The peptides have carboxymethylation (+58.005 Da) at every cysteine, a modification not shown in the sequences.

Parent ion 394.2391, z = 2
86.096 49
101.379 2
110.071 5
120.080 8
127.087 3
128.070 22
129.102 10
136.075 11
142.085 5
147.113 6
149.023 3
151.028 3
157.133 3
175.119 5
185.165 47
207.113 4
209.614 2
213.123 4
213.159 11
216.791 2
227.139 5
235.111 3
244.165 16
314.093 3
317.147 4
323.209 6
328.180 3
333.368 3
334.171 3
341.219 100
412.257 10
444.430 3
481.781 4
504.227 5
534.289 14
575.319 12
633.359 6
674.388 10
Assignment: IVYAPPK
Confidence: confident, 99%
Other contenders: nothing close
Modified residues: none | Chemical formula: C39H62N8O9 | Calculated monoisotopic mass: 786.4640 Da | Precursor mass error: -0.4 ppm | Share of listed intensity explained: 71% | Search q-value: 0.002 | Protein match: Multidrug resistance-associated protein 1 (Abcc1, O35379) | Location: 275-281 | Order not shown by the fragments: none
Explained peaks: 341.219 -> y3 | 86.096 -> imm. L/I | 185.165 -> a2 | 244.165 -> y2 | 575.319 -> y5 | 213.159 -> b2 | 136.075 -> imm. Y | 129.102 -> y1-H2O | 674.388 -> y6 | 412.257 -> y4 | 147.113 -> y1 | 323.209 -> y3-H2O | 227.139 -> y2-NH3

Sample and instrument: The biological material was derived from Mus musculus. Proteins were subjected to digestion with trypsin. The measurements were made on Orbitrap Fusion.